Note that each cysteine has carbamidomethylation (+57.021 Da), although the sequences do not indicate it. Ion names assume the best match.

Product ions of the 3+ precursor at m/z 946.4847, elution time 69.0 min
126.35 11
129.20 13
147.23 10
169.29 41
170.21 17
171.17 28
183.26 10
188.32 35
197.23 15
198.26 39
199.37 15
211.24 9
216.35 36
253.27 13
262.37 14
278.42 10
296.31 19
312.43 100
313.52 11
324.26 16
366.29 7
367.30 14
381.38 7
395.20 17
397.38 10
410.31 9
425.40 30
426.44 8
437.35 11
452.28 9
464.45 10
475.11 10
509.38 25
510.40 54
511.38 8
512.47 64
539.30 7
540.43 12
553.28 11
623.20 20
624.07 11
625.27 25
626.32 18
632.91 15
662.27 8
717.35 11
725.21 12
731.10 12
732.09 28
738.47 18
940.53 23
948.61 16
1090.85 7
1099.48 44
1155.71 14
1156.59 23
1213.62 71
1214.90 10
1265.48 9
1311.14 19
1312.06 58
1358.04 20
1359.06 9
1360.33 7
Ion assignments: y1 +K at 147.23, y2 +D at 262.37, y3 +Y at 425.40, y4 +S at 512.47, y5 +I at 625.27, y8 +PLL at 948.61, y8 2+ at 475.11, y9 2+ +Q at 539.30, y12 +PAL at 1358.04, y20 2+ at 1099.48, y21 2+ +I at 1155.71, b2 +QS at 216.35, y1-H2O at 129.20, b2-H2O at 198.26, b3-NH3 at 296.31, b5-H2O at 509.38, b5-NH3 at 510.40, a2 at 188.32, y6 or b7-NH3 at 738.47, parent-H2O 3+ at 940.53, y3 isotope at 426.44, b5-NH3 isotope at 511.38, y12 isotope at 1359.06
Call: QSPVDIDTATAQHDPALQPLLISYDK picked at isotope +1
Estimated probability: 0.75
Competing matches: Q(deam)SPVDIDTATAQHDPALQPLLISYDK 0.10

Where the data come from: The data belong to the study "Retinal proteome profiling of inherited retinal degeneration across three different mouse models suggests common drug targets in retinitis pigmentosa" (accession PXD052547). The analysed material came from Mus musculus. Recorded for this sample: material: retina; genotype: RhoP23H/WT heterozygous; health: retinitis pigmentosa model (autosomal dominant). Digest: trypsin. Spectra were recorded on Orbitrap Fusion Lumos using HCD fragmentation. MS2 resolution: low (0.5 m/z tolerance).